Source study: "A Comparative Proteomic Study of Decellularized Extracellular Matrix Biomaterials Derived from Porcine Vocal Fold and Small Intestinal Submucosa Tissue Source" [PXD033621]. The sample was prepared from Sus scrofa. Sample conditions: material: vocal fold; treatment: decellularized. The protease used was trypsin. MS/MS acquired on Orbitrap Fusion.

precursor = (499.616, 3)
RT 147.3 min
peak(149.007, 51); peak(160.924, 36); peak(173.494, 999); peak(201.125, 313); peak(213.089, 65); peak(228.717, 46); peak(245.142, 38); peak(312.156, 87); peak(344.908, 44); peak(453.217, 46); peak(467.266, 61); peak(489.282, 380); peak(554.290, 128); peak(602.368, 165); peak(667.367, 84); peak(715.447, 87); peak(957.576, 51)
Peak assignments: y4 489.282, y4^2 245.142, y5 602.368, y6 715.447, y8 957.576, a2 201.125, internal PDV 312.156, internal PDVLEL 667.367
Candidate sequences:
* DLPDVLELISQVR (confidence 90%)
Modifications: none; Formula: C66H113N17O22; Bond coverage: 4 of 12; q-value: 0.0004; Neutral mass: 1495.826 Da